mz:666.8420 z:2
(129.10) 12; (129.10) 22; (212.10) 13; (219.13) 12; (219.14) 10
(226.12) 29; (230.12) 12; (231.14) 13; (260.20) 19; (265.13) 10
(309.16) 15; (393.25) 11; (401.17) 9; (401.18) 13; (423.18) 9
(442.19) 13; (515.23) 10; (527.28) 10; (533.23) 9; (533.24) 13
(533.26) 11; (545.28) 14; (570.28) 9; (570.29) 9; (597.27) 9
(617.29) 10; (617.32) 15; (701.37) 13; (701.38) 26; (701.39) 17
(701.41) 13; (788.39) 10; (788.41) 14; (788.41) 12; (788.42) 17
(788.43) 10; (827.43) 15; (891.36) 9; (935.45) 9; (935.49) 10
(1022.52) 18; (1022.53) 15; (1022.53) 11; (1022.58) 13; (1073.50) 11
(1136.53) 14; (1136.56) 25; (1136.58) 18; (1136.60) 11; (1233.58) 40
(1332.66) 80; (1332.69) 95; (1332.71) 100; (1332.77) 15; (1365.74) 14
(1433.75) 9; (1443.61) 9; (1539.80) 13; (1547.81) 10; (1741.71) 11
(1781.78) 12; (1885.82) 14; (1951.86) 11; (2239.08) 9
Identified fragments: {"y2": 260.20, "b5": 545.28, "y11^2": 617.32, "y6": 701.38, "y7": 788.41, "y8": 935.49, "y9": 1022.52, "b10": 1073.50, "y10": 1136.56, "precursor": 1332.69}
Putative peptide: VPNSFSPQTDKL (prob. 99%)
Modifications: none
Chemical formula: C59H93N15O20
Monoisotopic mass: 1331.6721 Da
Error: -2.0 ppm
Cleavages seen: 7 of 11
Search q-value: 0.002
Protein: Integrin alpha-4 (ITGA4, P13612)
Residues: 828-839
Neutral mass: 1331.669 Da

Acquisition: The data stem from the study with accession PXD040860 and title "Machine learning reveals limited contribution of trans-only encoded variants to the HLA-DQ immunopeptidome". Taxon: Homo sapiens. The sample: run type: fraction series; strain: IHW09072; material: HLA-homozygous B lymphoblastoid cells; medium: RPMI with 15% fetal bovine serum and sodium pyruvate; extract: HLA-DQ-bound peptides (SPVL3 antibody affinity eluate); fraction: RP-HPLC fraction 19. The spectra come from peptides that were not subjected to protease digestion. These spectra were measured on TripleTOF 5600.